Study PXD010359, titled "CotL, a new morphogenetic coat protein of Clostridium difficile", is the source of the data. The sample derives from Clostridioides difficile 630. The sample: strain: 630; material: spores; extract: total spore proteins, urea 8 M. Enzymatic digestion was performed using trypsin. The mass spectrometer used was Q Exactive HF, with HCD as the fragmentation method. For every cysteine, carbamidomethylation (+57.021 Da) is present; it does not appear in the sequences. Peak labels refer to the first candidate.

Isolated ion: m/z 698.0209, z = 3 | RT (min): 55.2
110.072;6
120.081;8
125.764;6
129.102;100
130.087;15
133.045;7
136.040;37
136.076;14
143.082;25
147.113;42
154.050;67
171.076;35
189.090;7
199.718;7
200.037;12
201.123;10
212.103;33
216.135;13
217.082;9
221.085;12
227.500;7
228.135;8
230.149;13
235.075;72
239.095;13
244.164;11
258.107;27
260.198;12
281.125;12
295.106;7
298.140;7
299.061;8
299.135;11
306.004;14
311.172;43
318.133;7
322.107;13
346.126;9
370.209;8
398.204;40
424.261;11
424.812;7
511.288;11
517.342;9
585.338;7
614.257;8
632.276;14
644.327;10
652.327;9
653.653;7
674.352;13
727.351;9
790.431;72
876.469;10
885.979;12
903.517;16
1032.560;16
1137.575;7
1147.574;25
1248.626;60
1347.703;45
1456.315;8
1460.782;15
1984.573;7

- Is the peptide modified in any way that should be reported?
  Yes, as follows: oxidation on M2.

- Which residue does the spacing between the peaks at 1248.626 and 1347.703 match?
  The two peaks differ by 99.077; this matches valine (V), residue mass 99.068.

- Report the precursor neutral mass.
  Take the m/z, subtract 1.00728, multiply what remains by 3, and you get 2091.041 Da.

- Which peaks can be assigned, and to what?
  147.11 -> y1, 260.20 -> y2, 517.34 -> y4, 790.43 -> y7, 903.52 -> y8, 1032.56 -> y9, 1147.57 -> y10, 1248.63 -> y11, 1347.70 -> y12, 674.35 -> y12++, 1460.78 -> y13, 885.98 -> y16++, 235.08 -> b2, 322.11 -> b3, 632.28 -> b6, 129.10 -> y1-H2O, 130.09 -> y1-NH3, 171.08 -> b2-CH4SO, 258.11 -> b3-CH4SO, 614.26 -> b6-H2O, 727.35 -> b7-H2O, 281.13 -> int(SPN-H2O), 299.14 -> int(SPN), 311.17 -> int(PNV), 346.13 -> int(TDE), 398.20 -> int(SPNV)

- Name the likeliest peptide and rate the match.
  SM[+15.9949]SPNVIVTDEIGSEKEIK
Probability correct: 99%
Competing matches: n/a

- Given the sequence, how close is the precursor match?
  The deviation from the calculated m/z of 698.0208 is +0.2 ppm.